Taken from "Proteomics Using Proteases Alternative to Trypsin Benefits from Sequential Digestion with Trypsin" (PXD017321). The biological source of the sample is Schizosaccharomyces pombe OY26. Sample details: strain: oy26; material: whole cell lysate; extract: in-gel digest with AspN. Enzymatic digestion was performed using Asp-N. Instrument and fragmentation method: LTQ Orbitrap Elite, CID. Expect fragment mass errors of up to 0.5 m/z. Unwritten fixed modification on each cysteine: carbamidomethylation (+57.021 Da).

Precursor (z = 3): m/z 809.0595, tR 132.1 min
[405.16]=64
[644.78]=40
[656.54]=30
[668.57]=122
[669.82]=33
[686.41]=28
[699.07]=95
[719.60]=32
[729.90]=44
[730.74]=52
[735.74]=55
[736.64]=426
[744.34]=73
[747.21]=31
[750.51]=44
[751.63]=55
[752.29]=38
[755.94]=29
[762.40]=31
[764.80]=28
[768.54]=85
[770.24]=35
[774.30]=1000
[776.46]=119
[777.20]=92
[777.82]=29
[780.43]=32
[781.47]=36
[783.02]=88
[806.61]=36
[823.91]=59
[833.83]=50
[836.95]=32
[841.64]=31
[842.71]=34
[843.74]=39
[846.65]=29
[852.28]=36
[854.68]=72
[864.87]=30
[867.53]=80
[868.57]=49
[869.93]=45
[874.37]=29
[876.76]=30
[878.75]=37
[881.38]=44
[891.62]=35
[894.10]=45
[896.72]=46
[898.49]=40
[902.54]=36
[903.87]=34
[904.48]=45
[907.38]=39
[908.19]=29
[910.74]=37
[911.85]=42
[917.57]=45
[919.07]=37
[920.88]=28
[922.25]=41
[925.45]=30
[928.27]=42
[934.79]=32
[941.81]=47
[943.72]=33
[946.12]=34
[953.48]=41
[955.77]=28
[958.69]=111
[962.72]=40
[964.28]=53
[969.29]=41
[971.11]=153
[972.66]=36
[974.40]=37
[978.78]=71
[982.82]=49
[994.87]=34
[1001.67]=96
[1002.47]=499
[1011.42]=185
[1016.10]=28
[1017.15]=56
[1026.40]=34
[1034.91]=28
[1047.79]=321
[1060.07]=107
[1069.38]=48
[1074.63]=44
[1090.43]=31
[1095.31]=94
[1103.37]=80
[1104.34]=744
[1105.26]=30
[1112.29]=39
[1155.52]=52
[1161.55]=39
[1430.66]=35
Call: DSSDPDGPAEALFQKPYFQLLS
Posterior probability: 99%
PTMs: none
Chemical formula: C110H161N25O37
Calculated mass: 2424.1485 Da
Intensity explained: 27%
Cleavages seen: 5 of 21
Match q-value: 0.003
Protein's organism: Schizosaccharomyces pombe
Observed mass: 2424.157 Da
Marked peaks: b4+ 405.16 | b10+ 971.11 | y18-H2O++ or y18-NH3++ 1002.47 | y18++ 1011.42 | b19++ 1047.79 | b20-H2O++ 1095.31 | b20++ 1104.34 | b14+ 1430.66